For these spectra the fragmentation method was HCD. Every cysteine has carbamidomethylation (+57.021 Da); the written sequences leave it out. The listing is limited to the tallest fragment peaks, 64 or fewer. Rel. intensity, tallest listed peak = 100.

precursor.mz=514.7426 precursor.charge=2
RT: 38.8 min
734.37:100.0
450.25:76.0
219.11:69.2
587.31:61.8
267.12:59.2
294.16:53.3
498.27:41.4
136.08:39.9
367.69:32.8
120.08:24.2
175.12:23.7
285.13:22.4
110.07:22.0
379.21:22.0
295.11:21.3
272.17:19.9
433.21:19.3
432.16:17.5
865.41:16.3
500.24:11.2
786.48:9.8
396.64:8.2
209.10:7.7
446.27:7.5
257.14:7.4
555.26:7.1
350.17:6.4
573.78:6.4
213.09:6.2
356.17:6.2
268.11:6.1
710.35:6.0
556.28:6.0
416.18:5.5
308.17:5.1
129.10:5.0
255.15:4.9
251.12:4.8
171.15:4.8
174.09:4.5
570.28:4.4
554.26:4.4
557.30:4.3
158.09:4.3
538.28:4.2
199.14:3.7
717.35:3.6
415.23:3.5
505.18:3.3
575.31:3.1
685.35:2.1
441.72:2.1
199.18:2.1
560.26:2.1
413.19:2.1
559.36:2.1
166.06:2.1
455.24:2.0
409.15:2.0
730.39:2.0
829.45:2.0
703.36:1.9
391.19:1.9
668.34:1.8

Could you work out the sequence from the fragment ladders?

The precursor ion at m/z 514.7426 carries charge 2+, so its neutral mass is 1027.471 Da.

We read the y series from the C-terminus, starting from water plus a proton (19.018):
y1 175.12: +156.10 = R
y3 379.21: +204.09 = a gap that may be F + G (this step gives no order)
y4 450.25: +71.04 = A
y5 587.31: +137.06 = H
y6 734.37: +147.06 = F
y7 865.41: +131.04 = M
From the final y ion to the full peptide (MH+): 163.07 = Y

So far the sequence reads YMFHA[204.09]R, with masses in place of the unread parts.

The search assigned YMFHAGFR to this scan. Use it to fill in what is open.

204.09 Da is GF, whose residues add up to 204.090.
Calculated mass 1027.470 Da; observed 1027.471 Da.

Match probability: 0.99
Annotated peaks: 110.07 = Imm-H; 120.08 = Imm-F; 136.08 = Imm-Y; 158.09 = y1-NH3; 175.12 = y1; 209.10 = internal HA; 257.14 = internal FH-CO; 267.12 = a2; 285.13 = internal FH; 294.16 = y5 2+; 295.11 = b2; 356.17 = internal FHA; 367.69 = y6 2+; 379.21 = y3; 413.19 = internal FHAG; 416.18 = internal MFH; 433.21 = y7 2+; 450.25 = y4; 570.28 = y5-NH3; 587.31 = y5; 717.35 = y6-NH3; 734.37 = y6; 865.41 = y7